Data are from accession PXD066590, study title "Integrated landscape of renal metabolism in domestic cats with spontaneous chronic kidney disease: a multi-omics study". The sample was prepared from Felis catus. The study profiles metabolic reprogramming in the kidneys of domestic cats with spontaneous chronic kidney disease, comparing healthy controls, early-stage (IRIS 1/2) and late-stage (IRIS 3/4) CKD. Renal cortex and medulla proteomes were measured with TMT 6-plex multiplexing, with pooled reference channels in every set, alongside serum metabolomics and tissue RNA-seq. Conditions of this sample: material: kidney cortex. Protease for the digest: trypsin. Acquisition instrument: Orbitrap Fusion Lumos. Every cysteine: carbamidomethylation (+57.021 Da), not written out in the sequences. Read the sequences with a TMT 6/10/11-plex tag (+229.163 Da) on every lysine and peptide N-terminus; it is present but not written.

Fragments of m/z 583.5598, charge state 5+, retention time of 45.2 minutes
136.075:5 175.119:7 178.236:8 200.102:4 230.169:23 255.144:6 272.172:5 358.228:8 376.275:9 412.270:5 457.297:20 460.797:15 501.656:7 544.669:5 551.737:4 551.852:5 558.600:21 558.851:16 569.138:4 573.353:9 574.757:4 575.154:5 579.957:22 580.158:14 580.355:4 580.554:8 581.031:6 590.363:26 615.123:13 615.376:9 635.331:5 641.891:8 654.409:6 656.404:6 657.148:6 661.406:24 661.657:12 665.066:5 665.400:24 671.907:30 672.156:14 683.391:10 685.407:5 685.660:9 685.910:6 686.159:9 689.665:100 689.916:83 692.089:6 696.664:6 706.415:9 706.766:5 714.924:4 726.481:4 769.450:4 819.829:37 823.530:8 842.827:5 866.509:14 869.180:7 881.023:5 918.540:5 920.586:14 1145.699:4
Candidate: GAVPELKEEKPQPPPKPR
Match probability: 99%
Elemental formula: C122[13C]16H229N29[15N]4O34; Calculated mass: 2912.7623 Da; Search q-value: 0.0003; Organism: Felis catus; Observed mass: 2912.763 Da; Order taken from the database: G1-A2, P4-E5, P11-Q12, P15-K16
Interpreted peaks: 175.119 (y1); 230.169 (tag ion); 255.144 (y2-NH3); 272.172 (y2); 358.228 (b2); 412.270 (y5++); 457.297 (b3); 460.797 (y6++); 501.656 (y9+++); 544.669 (y10+++); 573.353 (y8++); 579.957 (precursor-H2O^5); 580.158 (precursor-NH3^5); 580.355 (precursor-NH3^5 isotope); 580.554 (precursor-NH3^5 2nd isotope); 590.363 (b10+++); 641.891 (b8++); 665.400 (b12+++); 683.391 (b5); 706.415 (b9++); 706.766 (y12+++); 726.481 (y4); 819.829 (y15+++); 823.530 (y5); 881.023 (y11++); 920.586 (y6); 1145.699 (y8)